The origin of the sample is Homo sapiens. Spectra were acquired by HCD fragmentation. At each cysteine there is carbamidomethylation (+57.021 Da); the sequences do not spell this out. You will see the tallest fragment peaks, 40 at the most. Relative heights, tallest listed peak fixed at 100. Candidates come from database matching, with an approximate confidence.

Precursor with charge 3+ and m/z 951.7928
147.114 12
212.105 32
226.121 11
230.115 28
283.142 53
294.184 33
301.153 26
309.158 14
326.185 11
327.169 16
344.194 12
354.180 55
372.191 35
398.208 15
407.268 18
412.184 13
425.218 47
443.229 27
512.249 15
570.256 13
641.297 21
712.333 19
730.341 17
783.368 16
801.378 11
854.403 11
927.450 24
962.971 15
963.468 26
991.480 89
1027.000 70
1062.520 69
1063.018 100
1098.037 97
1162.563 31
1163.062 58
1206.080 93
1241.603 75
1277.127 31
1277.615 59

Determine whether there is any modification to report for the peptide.
No modification to report.

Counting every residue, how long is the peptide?
Peptide length = 29 residues.

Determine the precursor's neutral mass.
Applying (m/z − 1.00728) × 3 yields 2852.357 Da.

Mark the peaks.
147.114 y1 +K | 294.184 y2 +F | 407.268 y3 +I | 927.450 y16++ | 962.971 y17++ +A | 991.480 y18++ +G | 1027.000 y19++ +A | 1062.520 y20++ +A | 1098.037 y21++ +A | 1162.563 y22++ +E | 1206.080 y23++ +S | 1241.603 y24++ +A | 230.115 b3 +GAT | 301.153 b4 +A | 372.191 b5 +A | 443.229 b6 +A | 730.341 b9 +SEA | 801.378 b10 +A | 212.105 b3-H2O | 283.142 b4-H2O | 354.180 b5-H2O | 425.218 b6-H2O | 512.249 b7-H2O | 641.297 b8-H2O | 712.333 b9-H2O | 783.368 b10-H2O | 854.403 b11-H2O | 344.194 a5 | 963.468 y17++ isotope | 1063.018 y20++ isotope | 1163.062 y22++ isotope

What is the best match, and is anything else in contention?
GATAAASEAAAGASATDEEARDELTEIFK - 0.99

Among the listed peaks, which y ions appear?
y1, y2, y3, y16, y17, y18, y19, y20, y21, y22, y23 and y24.

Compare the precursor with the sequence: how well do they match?
Against the calculated m/z of 951.7843, the error is +8.9 ppm.